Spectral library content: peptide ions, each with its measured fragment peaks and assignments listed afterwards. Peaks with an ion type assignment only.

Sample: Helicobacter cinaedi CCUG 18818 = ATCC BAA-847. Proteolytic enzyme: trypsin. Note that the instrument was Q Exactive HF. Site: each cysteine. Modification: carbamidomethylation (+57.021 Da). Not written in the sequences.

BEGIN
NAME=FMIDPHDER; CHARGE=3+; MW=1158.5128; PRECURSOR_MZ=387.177
m/z;intensity;label
768.326;72;y6
653.299;592;y5
556.246;380;y4
419.188;311;y3
360.157;47;internal-MID
350.145;95;internal-DPH
327.153;587;y5(2+)
318.148;63;y5-18(2+)
304.161;692;y2
278.627;625;y4(2+)
253.093;68;internal-HD
251.121;397;a2
245.132;42;internal-MI
235.119;232;internal-PH
229.117;42;internal-ID
217.136;283;internal-MI-28
207.124;63;internal-PH-28
201.123;61;internal-ID-28
175.119;247;y1
120.081;999;immonium F
110.071;285;immonium H
104.053;81;immonium M
END
Conf.: 0.99

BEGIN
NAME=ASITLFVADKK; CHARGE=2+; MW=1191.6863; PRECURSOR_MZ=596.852
m/z;intensity;label
1034.621;125;y9
921.541;999;y8
820.496;493;y7
707.409;814;y6
560.341;334;y5
461.273;473;y4
433.206;116;internal-FVAD
390.234;144;y3
373.208;234;b4
362.207;161;internal-TLF
355.198;349;b4-18
302.171;100;internal-SIT
284.161;90;internal-SIT-18
275.207;476;y2
254.150;308;b3-18
247.144;92;internal-FV
244.129;141;internal-DK
215.139;323;internal-IT
197.129;147;internal-IT-18
187.144;262;internal-IT-28
159.076;164;b2
147.113;193;y1
131.082;111;a2
130.087;98;y1-17
129.102;504;y1-18
120.081;254;immonium F
END
Conf.: 0.99